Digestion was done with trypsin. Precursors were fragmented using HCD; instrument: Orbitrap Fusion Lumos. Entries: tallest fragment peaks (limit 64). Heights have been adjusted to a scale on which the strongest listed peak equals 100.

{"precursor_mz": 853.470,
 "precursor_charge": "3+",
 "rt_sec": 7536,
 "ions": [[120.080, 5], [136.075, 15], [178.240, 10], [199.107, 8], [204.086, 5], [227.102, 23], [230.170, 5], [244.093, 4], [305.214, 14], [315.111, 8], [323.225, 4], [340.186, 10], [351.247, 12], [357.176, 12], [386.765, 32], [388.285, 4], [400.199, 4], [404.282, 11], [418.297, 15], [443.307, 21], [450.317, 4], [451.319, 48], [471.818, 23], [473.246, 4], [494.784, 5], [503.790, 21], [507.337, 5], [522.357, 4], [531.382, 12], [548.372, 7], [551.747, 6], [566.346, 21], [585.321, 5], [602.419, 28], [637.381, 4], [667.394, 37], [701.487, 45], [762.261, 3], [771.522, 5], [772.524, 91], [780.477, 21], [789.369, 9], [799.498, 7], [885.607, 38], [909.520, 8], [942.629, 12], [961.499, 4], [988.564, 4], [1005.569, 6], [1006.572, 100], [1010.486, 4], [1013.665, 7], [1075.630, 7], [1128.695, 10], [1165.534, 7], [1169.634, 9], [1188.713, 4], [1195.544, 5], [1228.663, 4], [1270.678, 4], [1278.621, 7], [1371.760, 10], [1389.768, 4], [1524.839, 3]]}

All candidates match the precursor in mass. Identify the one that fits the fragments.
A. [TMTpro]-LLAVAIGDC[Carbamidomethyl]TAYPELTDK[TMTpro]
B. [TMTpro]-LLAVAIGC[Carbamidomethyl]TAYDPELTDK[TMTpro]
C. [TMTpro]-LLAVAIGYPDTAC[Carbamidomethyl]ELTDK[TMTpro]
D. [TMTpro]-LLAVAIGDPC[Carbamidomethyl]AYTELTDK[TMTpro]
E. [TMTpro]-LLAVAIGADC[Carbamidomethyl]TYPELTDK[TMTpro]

E
Matched ions (b and y): 17 for A, 14 for B, 12 for C, 12 for D and 20 for E.

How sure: confident, 99%
Peak annotations: 136.075 (Imm-Y), 199.107 (internal PE-CO), 227.102 (internal PE), 244.093 (internal GAD), 305.214 (cleaved tag), 340.186 (internal PEL), 357.176 (internal IGAD), 418.297 (b1), 451.319 (y1), 494.784 (y6-H2O++), 503.790 (y6++), 531.382 (b2), 566.346 (y2), 585.321 (y7++), 602.419 (b3), 667.394 (y3), 701.487 (b4), 772.524 (b5), 780.477 (y4), 885.607 (b6), 909.520 (y5), 942.629 (b7), 988.564 (y6-H2O), 1006.572 (y6), 1013.665 (b8), 1128.695 (b9), 1169.634 (y7), 1270.678 (y8), 1371.760 (b11-H2O), 1389.768 (b11)